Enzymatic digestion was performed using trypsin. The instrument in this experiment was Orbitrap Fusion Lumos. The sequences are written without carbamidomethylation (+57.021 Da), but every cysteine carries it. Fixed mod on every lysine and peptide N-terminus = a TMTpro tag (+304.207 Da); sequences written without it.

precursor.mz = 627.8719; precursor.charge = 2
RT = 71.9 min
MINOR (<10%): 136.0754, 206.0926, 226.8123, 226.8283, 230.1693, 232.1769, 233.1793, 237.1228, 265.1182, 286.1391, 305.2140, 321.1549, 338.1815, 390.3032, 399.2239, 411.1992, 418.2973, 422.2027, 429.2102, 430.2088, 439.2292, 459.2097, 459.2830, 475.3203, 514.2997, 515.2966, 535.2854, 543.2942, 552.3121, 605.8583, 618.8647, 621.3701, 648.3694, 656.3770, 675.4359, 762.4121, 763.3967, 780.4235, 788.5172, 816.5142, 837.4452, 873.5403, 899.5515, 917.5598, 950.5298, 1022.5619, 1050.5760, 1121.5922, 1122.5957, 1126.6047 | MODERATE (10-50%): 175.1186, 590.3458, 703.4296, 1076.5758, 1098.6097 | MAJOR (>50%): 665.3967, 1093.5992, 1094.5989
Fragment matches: 175.1186 [y1] | 338.1815 [y2] | 439.2292 [y3] | 552.3121 [y4] | 665.3967 [y5] | 780.4235 [y6] | 837.4452 [y7] | 418.2973 [b1] | 475.3203 [b2] | 590.3458 [b3] | 703.4296 [b4] | 816.5142 [b5] | 917.5598 [b6] | 321.1549 [y2-NH3] | 422.2027 [y3-NH3] | 535.2854 [y4-NH3] | 648.3694 [y5-NH3] | 762.4121 [y6-H2O] | 763.3967 [y6-NH3] | 899.5515 [b6-H2O] | 390.3032 [a1] | 675.4359 [a4] | 788.5172 [a5] | 618.8647 [p-H2O(2+)] | 237.1228 [TY-CO internal] | 265.1182 [TY internal] | 286.1391 [GDI internal] | 399.2239 [GDII internal] | 136.0754 [Imm-Y] | 305.2140 [whole tag]
Proposed peptides:
#1 LGDIITYR (confident, 99%)
Monoisotopic mass: 1253.7304 Da; Error: -0.9 ppm; Intensity explained: 45%; Bond coverage: 7 of 7; Precursor neutral mass: 1253.729 Da